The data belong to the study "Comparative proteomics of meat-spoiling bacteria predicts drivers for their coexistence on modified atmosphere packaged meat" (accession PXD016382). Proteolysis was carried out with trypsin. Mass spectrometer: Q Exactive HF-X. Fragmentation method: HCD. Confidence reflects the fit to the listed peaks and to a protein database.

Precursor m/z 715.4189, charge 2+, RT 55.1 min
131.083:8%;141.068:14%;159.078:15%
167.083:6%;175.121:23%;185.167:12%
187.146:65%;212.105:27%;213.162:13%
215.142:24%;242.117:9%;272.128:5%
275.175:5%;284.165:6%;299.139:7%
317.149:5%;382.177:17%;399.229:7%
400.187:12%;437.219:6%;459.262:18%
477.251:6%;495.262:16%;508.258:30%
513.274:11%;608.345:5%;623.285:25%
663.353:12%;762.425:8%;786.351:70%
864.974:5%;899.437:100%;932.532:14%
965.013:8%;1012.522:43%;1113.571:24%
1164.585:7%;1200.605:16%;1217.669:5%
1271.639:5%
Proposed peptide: VLADVGLVGFPSAGK (0.99)
Theoretical neutral mass: 1428.7977 Da; Bonds covered: 7 of 14; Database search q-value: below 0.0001; Observed mass: 1428.823 Da
Explained peaks:
y5 459.262
y10 932.532
b2 213.162
y7 663.353
a2 185.167
y8 762.425
b4 399.229
y13 1217.669
y3 275.175
Further peaks fit a co-eluting peptide: GTASTILYDAFDR, 2+, precursor 715.36. Ions: b2 159.078, y1 175.121, b4 317.149, y3 437.219, y4 508.258, y5 623.285, y6 786.351, y7 899.437, y8 1012.522, y9 1113.571, y10 1200.605, y11 1271.639